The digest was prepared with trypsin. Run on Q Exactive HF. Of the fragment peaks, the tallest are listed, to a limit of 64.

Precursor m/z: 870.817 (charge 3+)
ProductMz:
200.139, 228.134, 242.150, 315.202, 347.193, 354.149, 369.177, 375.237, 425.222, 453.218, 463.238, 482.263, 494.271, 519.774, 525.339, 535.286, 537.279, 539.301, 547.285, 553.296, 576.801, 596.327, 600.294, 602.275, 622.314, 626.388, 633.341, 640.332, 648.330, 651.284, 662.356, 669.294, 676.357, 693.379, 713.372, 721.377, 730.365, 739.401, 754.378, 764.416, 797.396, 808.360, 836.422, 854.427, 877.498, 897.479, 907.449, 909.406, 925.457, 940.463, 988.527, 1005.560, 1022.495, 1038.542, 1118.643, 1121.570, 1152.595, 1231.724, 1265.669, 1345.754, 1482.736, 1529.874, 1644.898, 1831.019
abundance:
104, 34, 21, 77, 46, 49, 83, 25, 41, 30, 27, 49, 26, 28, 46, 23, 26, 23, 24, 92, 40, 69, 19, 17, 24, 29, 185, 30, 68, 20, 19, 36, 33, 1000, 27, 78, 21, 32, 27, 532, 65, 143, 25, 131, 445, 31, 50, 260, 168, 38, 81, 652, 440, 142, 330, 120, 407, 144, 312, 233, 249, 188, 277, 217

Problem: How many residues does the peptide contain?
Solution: Residue count: 26.

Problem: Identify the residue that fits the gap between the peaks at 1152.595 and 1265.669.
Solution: A difference of 113.074 is observed; it matches leucine or isoleucine (L/I), residue mass 113.084.

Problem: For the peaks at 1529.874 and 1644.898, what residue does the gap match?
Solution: The interval measures 115.024 and matches aspartate (D), residue mass 115.027.

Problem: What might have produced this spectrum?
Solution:
- NIPGVDLASVDALNLLQLAPGGHLGR 0.99

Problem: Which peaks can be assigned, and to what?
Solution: a2 = 200.14, b2 = 228.13, LQ internal = 242.15, y7^2 = 347.19, PGVD internal = 369.18, PGVDL internal = 482.26, y5 = 539.30, PGVDLA internal = 553.30, y6 = 596.33, y7-NH3 = 676.36, y7 = 693.38, y8 = 764.42, y9 = 877.50, y10-NH3 = 988.53, y10 = 1005.56, y11 = 1118.64, b12 = 1152.60, y12 = 1231.72, b13 = 1265.67, y13 = 1345.75, y15 = 1529.87, y16 = 1644.90, y18 = 1831.02

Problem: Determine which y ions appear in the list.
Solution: y5, y6, y7, y8, y9, y10, y11, y12, y13, y15, y16 and y18.

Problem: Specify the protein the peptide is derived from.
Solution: Large ribosomal subunit protein uL4 C-terminal domain-containing protein (PPAR00522_LOCUS1635, A0A7S0UQD0, Polytomella parva), residues 222 to 247.

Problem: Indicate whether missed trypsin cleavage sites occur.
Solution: No, none.

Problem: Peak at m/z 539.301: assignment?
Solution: The ion y5 gives the peak at m/z 539.301; it corresponds to the last 5 residues (GHLGR), charge 1+.